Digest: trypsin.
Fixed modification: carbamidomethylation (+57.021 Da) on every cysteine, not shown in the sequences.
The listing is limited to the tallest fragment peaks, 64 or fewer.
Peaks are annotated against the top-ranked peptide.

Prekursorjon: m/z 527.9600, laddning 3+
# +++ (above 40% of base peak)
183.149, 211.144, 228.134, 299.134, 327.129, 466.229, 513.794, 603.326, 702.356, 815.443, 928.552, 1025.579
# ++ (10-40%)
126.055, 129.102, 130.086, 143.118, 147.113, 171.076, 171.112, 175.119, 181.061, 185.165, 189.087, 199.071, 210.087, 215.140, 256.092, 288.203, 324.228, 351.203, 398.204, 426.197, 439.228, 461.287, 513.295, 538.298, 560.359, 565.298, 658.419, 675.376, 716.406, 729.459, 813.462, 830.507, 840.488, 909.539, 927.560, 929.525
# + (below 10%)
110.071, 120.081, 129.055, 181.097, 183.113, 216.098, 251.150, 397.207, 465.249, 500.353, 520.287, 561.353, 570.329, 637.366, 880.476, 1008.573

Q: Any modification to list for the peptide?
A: Yes. To report: deamidation on N12.

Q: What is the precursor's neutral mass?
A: The m/z less the proton mass (1.00728), all multiplied by 3, is 1580.858 Da.

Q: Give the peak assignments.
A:
147.113	y1 +K
351.203	y3 +GF
466.229	y4 +N(+0.98)
565.298	y5 +V
702.356	y6 +H
815.443	y7 +L
1025.579	y9 +PI
513.295	y9++
129.102	y1-H2O
130.086	y1-NH3
199.071	b2-H2O
256.092	b3-H2O
327.129	b4-H2O
426.197	b5-H2O
189.087	a2
216.098	int SGA
228.134	int GAV
324.228	int IPI
461.287	int PILH
465.249	int LHVN(+0.98)
560.359	int PILHV
110.071	imm H
120.081	imm F

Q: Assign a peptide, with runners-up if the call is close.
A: ESGAVIPILHVN(+0.98)GFK
Chance of being right: 99%

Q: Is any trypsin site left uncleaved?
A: No site was missed.

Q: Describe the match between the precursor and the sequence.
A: Referenced to the computed m/z of 527.9594, the error is +1.2 ppm.

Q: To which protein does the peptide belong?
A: Phosphoketolase (SMACR_08757, A0A8S8ZI24), residues 222 to 236.

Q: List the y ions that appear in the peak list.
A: y1, y3, y4, y5, y6, y7 and y9.